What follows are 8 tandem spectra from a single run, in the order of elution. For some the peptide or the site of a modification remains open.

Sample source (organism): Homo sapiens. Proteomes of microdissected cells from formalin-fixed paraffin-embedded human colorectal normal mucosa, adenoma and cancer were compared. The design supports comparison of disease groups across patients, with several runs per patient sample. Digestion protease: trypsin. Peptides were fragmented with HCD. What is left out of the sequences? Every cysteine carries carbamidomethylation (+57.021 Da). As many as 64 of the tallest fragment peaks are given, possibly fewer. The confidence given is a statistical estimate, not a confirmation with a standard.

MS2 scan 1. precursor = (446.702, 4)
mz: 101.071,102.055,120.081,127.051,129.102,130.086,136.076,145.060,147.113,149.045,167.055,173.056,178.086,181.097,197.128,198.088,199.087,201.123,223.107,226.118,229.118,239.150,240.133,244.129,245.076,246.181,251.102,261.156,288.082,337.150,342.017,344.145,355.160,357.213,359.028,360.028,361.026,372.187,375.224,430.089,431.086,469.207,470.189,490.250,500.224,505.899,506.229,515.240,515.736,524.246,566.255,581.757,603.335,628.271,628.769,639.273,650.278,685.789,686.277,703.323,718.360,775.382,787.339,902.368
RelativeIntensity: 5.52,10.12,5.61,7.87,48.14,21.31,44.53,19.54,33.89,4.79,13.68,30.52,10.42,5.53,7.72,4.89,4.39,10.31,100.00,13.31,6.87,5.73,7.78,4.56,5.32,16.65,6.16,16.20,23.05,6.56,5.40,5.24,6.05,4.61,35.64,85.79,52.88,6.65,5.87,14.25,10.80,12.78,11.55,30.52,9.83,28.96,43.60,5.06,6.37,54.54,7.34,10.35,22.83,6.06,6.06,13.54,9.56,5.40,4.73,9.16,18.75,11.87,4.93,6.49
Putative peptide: SYQKN(+0.98)DWRDAEENK - 98%
Observed mass: 1782.779 Da
Annotated peaks:
a2 223.11
y8++ 524.25
y1-H2O 129.10
imm. Y 136.08
y1 147.11
y1-NH3 130.09
y2 261.16
y10++ 639.27
y9++ 581.76
imm. E 102.06
y11++ 703.32
y13+++ 566.26
y3-H2O 372.19
y8-NH3++ 515.74
b2 251.10
imm. Q 101.07
y8-H2O++ 515.24
y2-NH3 244.13

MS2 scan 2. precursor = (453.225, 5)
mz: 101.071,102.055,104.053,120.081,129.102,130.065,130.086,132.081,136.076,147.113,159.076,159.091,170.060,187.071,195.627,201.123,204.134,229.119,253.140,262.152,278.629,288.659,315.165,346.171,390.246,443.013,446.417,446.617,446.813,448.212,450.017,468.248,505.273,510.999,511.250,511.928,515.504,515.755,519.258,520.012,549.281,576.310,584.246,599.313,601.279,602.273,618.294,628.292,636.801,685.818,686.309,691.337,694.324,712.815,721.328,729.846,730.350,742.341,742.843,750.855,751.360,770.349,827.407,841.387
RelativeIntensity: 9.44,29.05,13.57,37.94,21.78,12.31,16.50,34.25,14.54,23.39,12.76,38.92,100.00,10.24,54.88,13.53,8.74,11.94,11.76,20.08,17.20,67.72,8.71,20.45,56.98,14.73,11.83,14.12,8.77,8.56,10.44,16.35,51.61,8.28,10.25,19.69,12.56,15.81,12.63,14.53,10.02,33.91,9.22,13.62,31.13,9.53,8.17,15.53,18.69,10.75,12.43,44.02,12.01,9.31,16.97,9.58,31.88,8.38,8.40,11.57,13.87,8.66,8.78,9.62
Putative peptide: WREEQMERLEALDAN(+0.98)SRK - 99%
Observed mass: 2261.089 Da
Annotated peaks:
y5++ 288.66
y3 390.25
y3++ 195.63
y4 505.27
y6 691.34
imm. W 159.09
y5 576.31
imm. E 102.06
y1 147.11
y1-H2O 129.10
y6++ 346.17
y13+++ 511.93
b11-NH3++ 721.33
y1-NH3 130.09
y12+++ 468.25
imm. M 104.05
internal LD-CO 201.12
internal DA-CO 159.08
b10++ 694.32
internal LD 229.12
y4++ 253.14
b10-NH3++ 685.82
internal DA 187.07
b11++ 729.85
imm. Q 101.07
b4-NH3 584.25

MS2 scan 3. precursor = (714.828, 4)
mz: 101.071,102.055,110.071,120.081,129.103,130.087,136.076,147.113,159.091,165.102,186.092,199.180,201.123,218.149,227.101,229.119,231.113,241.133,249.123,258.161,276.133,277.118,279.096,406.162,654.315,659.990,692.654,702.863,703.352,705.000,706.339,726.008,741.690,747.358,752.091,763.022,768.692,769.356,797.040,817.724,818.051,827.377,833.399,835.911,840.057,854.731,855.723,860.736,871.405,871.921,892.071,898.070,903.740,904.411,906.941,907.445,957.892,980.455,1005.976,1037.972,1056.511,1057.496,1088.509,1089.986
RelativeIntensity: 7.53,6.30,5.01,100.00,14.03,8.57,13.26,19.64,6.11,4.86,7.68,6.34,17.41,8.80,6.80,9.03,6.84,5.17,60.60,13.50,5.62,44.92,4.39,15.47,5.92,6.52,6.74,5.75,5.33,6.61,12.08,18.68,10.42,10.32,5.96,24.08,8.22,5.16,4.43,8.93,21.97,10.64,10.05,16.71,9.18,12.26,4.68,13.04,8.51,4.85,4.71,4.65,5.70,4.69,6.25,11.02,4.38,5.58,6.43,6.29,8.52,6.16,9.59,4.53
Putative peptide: FEEFQTDM(+15.99)AAHEERVNEVNQFAAK - 99%
Observed mass: 2855.283 Da
Annotated peaks:
imm. F 120.08
a2 249.12
b2 277.12
y21+++ iso1 818.05
y1 147.11
y19+++ 726.01
y2-NH3 201.12
y14++ 835.91
b3 406.16
y1-H2O 129.10
y22+++ 860.74
y16++ iso1 907.45
y19++ 1088.51
internal EV 229.12
y21+++ 817.72
y2 218.15
y1-NH3 130.09
y19-CH4SO++ 1056.51
y20+++ 768.69
imm. Q 101.07
imm. E 102.06
y18++ 1037.97
y16++ 906.94
y12++ 702.86
y23+++ 903.74
internal FQ 276.13
y17++ 980.46
imm. H 110.07
b18++ 1089.99

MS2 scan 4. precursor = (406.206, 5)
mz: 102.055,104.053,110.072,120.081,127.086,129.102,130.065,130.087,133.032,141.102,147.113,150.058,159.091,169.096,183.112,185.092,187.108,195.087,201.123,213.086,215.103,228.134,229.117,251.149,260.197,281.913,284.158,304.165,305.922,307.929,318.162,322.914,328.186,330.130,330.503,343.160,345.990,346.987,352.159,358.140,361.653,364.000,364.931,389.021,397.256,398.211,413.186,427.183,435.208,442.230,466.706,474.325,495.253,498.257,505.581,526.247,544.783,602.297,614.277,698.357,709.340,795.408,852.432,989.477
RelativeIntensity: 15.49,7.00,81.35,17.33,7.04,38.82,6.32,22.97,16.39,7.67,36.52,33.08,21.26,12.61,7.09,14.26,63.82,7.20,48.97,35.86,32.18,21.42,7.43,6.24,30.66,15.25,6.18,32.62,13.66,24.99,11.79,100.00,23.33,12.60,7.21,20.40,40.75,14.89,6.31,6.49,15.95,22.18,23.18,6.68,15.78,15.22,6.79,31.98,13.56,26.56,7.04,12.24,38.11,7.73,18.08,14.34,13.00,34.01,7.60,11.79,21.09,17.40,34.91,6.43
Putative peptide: VDINAPDVDVHGPDWHLK - 99%
Observed mass: 2025.994 Da
Annotated peaks:
imm. H 110.07
a2 187.11
internal DI-CO 201.12
y1-H2O 129.10
y8++ 495.25
y1 147.11
internal PD 213.09
y7 852.43
y10++ 602.30
b2 215.10
internal PDVD 427.18
y2 260.20
b4 442.23
b3 328.19
y1-NH3 130.09
internal IN 228.13
imm. W 159.09
y12++ 709.34
internal DIN 343.16
y13+++ 505.58
y6 795.41
y3 397.26
y6++ 398.21
internal PDVDV 526.25
internal PD-CO 185.09
y9++ 544.78
internal AP 169.10
internal DVD 330.13
y5 698.36
internal AP-CO 141.10
internal DI 229.12
y8+++ 330.50
internal HG 195.09
y8 989.48
internal DVH 352.16
internal HL 251.15

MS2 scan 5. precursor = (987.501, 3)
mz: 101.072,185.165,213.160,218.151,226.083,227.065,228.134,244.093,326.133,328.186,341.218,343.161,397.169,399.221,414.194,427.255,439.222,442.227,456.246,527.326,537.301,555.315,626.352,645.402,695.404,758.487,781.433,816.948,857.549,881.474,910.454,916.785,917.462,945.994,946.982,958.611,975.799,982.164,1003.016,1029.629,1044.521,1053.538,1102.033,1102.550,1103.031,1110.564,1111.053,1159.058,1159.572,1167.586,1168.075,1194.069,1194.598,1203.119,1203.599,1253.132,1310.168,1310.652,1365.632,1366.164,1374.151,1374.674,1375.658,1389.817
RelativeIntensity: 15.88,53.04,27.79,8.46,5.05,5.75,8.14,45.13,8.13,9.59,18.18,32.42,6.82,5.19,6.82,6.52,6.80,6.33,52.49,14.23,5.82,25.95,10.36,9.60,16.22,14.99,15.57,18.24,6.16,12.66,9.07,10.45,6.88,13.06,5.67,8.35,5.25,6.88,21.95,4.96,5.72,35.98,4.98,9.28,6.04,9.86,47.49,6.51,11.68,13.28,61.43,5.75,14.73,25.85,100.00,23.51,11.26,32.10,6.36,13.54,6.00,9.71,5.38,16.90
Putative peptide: LVQDVANN(+0.98)TNEEAGDGTTTATVLARSIAK - 80%; or LVQDVAN(+0.98)NTNEEAGDGTTTATVLARSIAK - 20%
Positional isomers that this scan does not fully resolve.
Observed mass: 2959.481 Da
Annotated peaks, assuming the first:
y24++ 1203.60
y23++ 1168.08
a2 185.17
b4 456.25
y22++ 1111.05
internal QD 244.09
y21++ 1053.54
internal VQD 343.16
y26++ 1310.65
b2 213.16
b5 555.32
y25++ 1253.13
y20++ 1003.02
y17++ 816.95
b3 341.22
y14 1389.82
y14++ 695.40
imm. Q 101.07
y16++ 781.43
y7 758.49
y24-H2O++ 1194.60
y27-NH3++ 1366.16
y19++ 945.99
y18++ 881.47
y23-NH3++ 1159.57
y27+++ 916.79
b6 626.35
y27++ 1374.67
y6 645.40
y22-NH3++ 1102.55
y2 218.15
y9 958.61
internal VQ 228.13
b4-NH3 439.22
y23-H2O++ 1159.06
internal VQDV 442.23
y8 857.55
b5-H2O 537.30
y21-H2O++ 1044.52
y22-H2O++ 1102.03

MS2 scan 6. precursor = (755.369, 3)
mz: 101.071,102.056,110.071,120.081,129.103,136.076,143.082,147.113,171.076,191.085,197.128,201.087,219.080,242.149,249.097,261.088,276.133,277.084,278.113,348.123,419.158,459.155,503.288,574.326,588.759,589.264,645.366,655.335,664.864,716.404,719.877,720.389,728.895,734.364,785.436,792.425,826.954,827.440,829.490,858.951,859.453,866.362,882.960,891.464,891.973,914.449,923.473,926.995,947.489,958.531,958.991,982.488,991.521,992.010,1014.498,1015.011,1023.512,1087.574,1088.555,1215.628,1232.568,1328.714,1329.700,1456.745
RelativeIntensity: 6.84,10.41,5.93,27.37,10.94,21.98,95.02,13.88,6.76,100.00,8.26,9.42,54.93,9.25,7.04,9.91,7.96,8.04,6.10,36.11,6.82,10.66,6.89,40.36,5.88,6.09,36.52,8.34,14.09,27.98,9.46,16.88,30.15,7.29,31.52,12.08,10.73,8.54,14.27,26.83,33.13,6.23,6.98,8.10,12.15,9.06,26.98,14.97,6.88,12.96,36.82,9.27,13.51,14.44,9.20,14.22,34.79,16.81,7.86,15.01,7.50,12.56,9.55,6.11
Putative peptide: SMEAEM(+15.99)IQLQEELAAAERAK - 99%
Observed mass: 2263.085 Da
Annotated peaks:
a2 191.09
internal AA 143.08
b2 219.08
y5 574.33
y17++ 958.99
y6 645.37
b3 348.12
y18++ 1023.51
y15++ iso1 859.45
y14++ 785.44
y13++ 728.90
y7 716.40
y16++ 923.47
y15++ 858.95
y10 1087.57
y11 1215.63
y17-CH4SO++ 927.00
y8 829.49
y12++ 664.86
y1 147.11
y9 958.53
y12 1328.71
y1-H2O 129.10
y15-CH4SO++ 826.95
imm. E 102.06
internal ME 261.09
internal EA 201.09
internal IQ 242.15
y18-H2O++ 1014.50
internal EM(+15.99) 277.08
y4 503.29
imm. Q 101.07
b4 419.16

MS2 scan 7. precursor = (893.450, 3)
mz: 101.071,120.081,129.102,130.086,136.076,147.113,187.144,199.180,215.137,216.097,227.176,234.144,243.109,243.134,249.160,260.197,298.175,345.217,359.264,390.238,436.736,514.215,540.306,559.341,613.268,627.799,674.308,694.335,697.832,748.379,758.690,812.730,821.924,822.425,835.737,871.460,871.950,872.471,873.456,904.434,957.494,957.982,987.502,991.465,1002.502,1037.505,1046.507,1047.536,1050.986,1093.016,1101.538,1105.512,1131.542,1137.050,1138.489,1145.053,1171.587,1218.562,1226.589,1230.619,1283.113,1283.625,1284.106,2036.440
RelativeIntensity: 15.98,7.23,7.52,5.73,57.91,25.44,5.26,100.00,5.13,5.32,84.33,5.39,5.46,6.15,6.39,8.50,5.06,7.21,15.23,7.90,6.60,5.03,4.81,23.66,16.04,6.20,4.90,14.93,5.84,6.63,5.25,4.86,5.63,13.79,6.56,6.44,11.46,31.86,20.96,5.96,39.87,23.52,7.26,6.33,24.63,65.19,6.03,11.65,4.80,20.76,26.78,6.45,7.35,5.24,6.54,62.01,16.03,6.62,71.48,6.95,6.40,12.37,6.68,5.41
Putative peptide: ILYSQCGDVMRALGQNPTN(+0.98)AEVLK - 98%
Observed mass: 2677.328 Da
Annotated peaks:
a2 199.18
b2 227.18
y22++ 1226.59
y19++ 1037.51
y21++ 1145.05
imm. Y 136.08
y18++ 957.49
y8 872.47
y20++ 1101.54
y1 147.11
y5 559.34
y20-NH3++ 1093.02
y11 1171.59
imm. Q 101.07
y3 359.26
y23++ iso1 1283.63
y2 260.20
b3 390.24
y1-H2O 129.10
y8++ 436.74
y16++ 871.46
y23++ 1283.11
b12++ 697.83
y1-NH3 130.09
y15++ 821.92
internal QN 243.11
internal SQ 216.10
internal PTN(+0.98)AE 514.22

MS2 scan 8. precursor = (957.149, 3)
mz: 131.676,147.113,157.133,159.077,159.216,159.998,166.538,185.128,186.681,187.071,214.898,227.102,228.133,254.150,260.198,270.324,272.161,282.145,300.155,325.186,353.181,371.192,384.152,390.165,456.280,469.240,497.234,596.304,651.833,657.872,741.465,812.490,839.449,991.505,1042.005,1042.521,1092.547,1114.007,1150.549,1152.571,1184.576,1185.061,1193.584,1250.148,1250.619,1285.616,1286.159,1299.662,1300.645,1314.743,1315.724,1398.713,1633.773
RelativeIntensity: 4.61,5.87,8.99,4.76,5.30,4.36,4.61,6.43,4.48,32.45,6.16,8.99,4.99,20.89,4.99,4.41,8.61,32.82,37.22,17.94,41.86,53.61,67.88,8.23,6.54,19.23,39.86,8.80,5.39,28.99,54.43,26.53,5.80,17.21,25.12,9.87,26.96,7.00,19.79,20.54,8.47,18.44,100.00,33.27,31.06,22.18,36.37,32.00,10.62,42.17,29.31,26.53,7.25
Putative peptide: EGIAISDTTTTFCGTPEYLAPEVIRK - 90%
Observed mass: 2868.425 Da
Annotated peaks:
y21++ 1193.58
y6 741.47
b4 371.19
y11 1314.74
b4-H2O 353.18
b3 300.16
b3-H2O 282.15
b2 187.07
y11++ 657.87
y19++ 1092.55
y7 812.49
y21-NH3++ 1185.06
y17++ 991.51
internal IA-CO 157.13
internal PE 227.10
a3 272.16
y21-H2O++ 1184.58
internal PEY 390.17
internal IA 185.13
y1 147.11
a2 159.08